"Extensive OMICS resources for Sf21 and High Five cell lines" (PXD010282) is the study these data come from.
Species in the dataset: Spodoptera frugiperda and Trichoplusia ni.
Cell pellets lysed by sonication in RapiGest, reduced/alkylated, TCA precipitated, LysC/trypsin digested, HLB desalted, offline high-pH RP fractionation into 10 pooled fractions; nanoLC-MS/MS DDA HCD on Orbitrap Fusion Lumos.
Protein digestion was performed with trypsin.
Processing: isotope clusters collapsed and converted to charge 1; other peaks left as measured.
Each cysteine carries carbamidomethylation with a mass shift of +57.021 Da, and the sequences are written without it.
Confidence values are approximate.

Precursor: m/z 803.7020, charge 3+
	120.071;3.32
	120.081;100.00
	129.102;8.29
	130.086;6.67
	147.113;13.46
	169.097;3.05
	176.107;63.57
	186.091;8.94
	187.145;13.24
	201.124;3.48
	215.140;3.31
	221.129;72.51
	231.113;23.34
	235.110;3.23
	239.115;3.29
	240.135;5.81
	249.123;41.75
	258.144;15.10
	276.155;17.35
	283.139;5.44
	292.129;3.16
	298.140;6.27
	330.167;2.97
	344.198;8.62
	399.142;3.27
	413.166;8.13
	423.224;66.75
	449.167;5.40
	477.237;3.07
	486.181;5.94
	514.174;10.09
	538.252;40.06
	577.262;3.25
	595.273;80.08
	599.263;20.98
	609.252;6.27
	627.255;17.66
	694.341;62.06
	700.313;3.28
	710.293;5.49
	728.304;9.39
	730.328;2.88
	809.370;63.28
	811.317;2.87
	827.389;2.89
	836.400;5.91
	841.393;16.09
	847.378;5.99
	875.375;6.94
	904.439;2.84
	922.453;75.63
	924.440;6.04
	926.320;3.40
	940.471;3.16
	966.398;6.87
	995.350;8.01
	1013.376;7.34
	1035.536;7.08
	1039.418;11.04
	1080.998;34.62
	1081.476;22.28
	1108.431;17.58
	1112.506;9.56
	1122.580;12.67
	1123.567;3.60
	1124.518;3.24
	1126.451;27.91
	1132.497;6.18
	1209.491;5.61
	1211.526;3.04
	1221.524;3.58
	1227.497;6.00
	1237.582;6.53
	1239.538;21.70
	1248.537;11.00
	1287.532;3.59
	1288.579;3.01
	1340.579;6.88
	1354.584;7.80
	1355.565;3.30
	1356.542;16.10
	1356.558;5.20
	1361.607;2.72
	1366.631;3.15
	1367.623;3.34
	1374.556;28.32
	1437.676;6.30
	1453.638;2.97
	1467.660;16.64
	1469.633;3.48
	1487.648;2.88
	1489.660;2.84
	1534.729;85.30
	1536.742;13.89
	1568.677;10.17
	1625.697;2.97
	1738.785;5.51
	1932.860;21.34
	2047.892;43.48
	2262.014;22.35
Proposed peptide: FTIDCTHPAEDSILDVGN(deam)FEK, firm, 99%
PTMs: deamidation on N18
Mass error: -0.0 ppm
Backbone bonds with an ion: 18 of 20
Protein's organism: Trichoplusia ni
Precursor neutral mass: 2408.084 Da
Fragment ions: 120.081 (Imm-F), 129.102 (y1-H2O), 130.086 (y1-NH3), 147.113 (y1), 169.097 (int. PA), 187.145 (int. TI-CO), 201.124 (int. SI), 215.140 (int. TI), 221.129 (a2), 231.113 (b2-H2O), 239.115 (int. TH), 249.123 (b2), 258.144 (y2-H2O), 276.155 (y2), 298.140 (y5^2), 330.167 (int. TID), 344.198 (b3-H2O), 399.142 (int. CTH), 413.166 (int. PAED), 423.224 (y3), 449.167 (int. GN(deam)FE), 477.237 (b4), 514.174 (int. DCTH), 538.252 (y4), 577.262 (y5-H2O), 595.273 (y5), 694.341 (y6), 809.370 (y7), 827.389 (y15-H2O^2), 836.400 (y15^2), 847.378 (a7), 875.375 (b7), 904.439 (y8-H2O), 922.453 (y8), 1035.536 (y9), 1080.998 (y19^2), 1287.532 (b11), 1356.558 (b12-H2O), 1366.631 (y12), 1374.556 (b12), 1437.676 (y13), 1469.633 (b13-H2O), 1487.648 (b13), 1534.729 (y14), 1932.860 (y17), 2047.892 (y18), 2262.014 (y20)